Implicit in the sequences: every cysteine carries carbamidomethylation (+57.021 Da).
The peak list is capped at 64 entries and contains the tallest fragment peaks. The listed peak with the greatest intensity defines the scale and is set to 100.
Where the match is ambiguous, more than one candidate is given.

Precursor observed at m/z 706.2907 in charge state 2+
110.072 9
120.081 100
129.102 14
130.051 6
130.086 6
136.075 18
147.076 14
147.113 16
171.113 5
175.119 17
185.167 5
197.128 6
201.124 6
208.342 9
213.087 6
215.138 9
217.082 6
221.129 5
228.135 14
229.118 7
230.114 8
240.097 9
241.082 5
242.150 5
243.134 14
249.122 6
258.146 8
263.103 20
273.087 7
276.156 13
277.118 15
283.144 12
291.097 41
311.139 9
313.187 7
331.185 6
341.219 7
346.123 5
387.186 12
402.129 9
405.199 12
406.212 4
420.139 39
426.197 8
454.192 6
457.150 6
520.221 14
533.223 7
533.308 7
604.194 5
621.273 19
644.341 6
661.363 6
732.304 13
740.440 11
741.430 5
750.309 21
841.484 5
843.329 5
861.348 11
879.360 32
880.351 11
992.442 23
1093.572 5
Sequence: [+27.9949]-DFELEETDEEK [probable, 85%]; or none of these [outside chance, 15%]
PTMs: formylation on the N-terminus; Elemental formula: C59H86N12O28; Monoisotopic mass: 1410.5675 Da; Error: -0.4 ppm
Ions assigned:
110.072 9 ?
120.081 100 immonium F
129.102 14 y1-18
130.051 6 ?
130.086 6 y1-17
136.075 18 ?
147.076 14 ?
147.113 16 y1
171.113 5 ?
175.119 17 ?
185.167 5 ?
197.128 6 ?
201.124 6 ?
208.342 9 ?
213.087 6 ?
215.138 9 int EL-28
217.082 6 int TD
221.129 5 ?
228.135 14 ?
229.118 7 ?
230.114 8 ?
240.097 9 ?
241.082 5 ?
242.150 5 ?
243.134 14 int EL
249.122 6 int FE-28
258.146 8 y2-18
263.103 20 a2
273.087 7 b2-18
276.156 13 y2
277.118 15 int FE
283.144 12 ?
291.097 41 b2
311.139 9 y5^2+
313.187 7 ?
331.185 6 ?
341.219 7 ?
346.123 5 int ETD
387.186 12 y3-18
402.129 9 b3-18
405.199 12 y3
406.212 4 ?
420.139 39 b3
426.197 8 ?
454.192 6 ?
457.150 6 ?
520.221 14 y4
533.223 7 b4
533.308 7 ?
604.194 5 ?
621.273 19 y5
644.341 6 ?
661.363 6 ?
732.304 13 y6-18
740.440 11 ?
741.430 5 ?
750.309 21 y6
841.484 5 ?
843.329 5 ?
861.348 11 y7-18
879.360 32 y7
880.351 11 ?
992.442 23 y8
1093.572 5 ?

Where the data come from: Digest: trypsin. Mass spectrometer Q Exactive, fragmentation HCD.